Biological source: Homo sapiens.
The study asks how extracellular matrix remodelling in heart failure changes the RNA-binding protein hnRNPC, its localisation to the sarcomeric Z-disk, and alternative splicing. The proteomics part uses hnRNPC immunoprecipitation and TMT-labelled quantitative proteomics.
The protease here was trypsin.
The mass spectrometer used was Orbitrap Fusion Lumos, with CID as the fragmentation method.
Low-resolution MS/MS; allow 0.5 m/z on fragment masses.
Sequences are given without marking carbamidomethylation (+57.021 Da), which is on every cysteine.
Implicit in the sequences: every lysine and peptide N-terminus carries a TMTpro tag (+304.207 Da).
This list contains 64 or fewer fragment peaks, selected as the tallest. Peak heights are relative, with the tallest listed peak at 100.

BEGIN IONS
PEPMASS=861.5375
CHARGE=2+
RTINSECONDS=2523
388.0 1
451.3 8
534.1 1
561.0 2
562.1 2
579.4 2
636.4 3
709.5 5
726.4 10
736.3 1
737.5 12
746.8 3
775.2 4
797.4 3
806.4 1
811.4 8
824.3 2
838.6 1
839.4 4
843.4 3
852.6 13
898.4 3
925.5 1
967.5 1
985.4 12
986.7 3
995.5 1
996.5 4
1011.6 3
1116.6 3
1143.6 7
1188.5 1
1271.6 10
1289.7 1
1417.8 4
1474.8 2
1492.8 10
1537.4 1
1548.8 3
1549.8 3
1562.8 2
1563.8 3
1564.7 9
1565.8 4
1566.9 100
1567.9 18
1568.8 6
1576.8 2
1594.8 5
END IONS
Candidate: KSTAFQK - 99%
Mods: only the fixed ones
Calculated monoisotopic mass: 1721.0657 Da
Precursor error: -3.1 ppm
Intensity explained: 31%
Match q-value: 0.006
Taxon: Homo sapiens
Stretches of unproven order: none
Marked peaks: 451.3 = y1, 579.4 = y2, 636.4 = b6++, 709.5 = a1, 726.4 = y3, 737.5 = b1, 797.4 = y4, 824.3 = b2, 852.6 = prec-H2O++, 898.4 = y5, 925.5 = b3, 985.4 = y6, 996.5 = b4, 1143.6 = b5, 1271.6 = b6